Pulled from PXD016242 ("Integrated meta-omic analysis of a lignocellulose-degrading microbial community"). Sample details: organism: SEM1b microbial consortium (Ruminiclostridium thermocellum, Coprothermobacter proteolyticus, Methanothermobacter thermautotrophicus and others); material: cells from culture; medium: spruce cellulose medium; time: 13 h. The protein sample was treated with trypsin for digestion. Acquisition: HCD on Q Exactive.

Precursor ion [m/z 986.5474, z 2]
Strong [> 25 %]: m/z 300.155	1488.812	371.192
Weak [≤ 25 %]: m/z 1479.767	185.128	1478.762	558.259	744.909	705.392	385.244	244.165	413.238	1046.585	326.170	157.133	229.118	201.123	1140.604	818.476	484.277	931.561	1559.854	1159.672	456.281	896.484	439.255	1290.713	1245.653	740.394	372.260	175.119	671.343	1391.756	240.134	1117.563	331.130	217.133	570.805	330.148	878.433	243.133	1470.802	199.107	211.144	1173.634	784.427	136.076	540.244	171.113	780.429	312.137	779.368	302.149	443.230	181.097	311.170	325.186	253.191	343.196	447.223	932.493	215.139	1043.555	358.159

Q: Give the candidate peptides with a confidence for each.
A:
  LADLAPTMLDILGFEKPK	confident

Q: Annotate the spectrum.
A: 157.133 a2; 171.113 int(LG); 181.097 int(PT-H2O); 185.128 b2; 199.107 int(PT); 201.123 int(DL-CO); 229.118 int(DL); 244.165 y2; 300.155 b3; 312.137 int(PTM-H2O); 330.148 int(PTM); 371.192 int(ADLA); 372.260 y3; 385.244 a4; 413.238 b4; 443.230 int(PTML); 447.223 int(LGFE); 456.281 a5; 484.277 b5; 558.259 int(PTMLD); 671.343 int(PTMLDI); 705.392 y6; 744.909 y13^2; 780.429 y14^2; 818.476 y7; 931.561 y8; 1046.585 y9; 1159.672 y10; 1290.713 y11; 1391.756 y12; 1470.802 y13-H2O; 1488.812 y13; 1559.854 y14

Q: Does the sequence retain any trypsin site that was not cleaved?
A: None.